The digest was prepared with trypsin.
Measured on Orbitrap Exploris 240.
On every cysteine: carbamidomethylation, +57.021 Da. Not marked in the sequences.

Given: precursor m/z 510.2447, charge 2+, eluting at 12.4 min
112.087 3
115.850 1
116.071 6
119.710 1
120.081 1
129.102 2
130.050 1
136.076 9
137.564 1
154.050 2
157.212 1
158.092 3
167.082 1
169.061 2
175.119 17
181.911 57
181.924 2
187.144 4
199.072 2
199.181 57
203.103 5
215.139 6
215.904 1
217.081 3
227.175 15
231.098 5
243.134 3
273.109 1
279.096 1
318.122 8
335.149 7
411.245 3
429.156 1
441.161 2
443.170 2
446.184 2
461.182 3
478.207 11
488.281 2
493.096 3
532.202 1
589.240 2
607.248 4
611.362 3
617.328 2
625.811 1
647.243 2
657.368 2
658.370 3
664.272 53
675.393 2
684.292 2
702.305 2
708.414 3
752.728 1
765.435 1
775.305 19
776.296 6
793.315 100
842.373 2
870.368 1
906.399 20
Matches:
#1 LLEGEE(me)CR (confidence 90%)
Modifications: methylation on E6
Chemical formula: C41H70N12O16S
Monoisotopic mass: 1018.4753 Da
Error: -0.5 ppm
Peak assignments:
| m/z | ion |
|---|---|
| 793.315 | y6 |
| 199.181 | a2 |
| 664.272 | y5 |
| 906.399 | y7 |
| 775.305 | y6-18 |
| 175.119 | y1 |
| 227.175 | b2 |
| 478.207 | y3 |
| 318.122 | y2-17 |
| 335.149 | y2 |
| 215.139 | internal LE-28 |
| 607.248 | y4 |
| 243.134 | internal LE |
| 158.092 | y1-17 |
| 112.087 | R-17 immonium |
| 461.182 | y3-17 |
| 647.243 | y5-17 |
| 589.240 | y4-18 |
| 273.109 | internal EE(me) |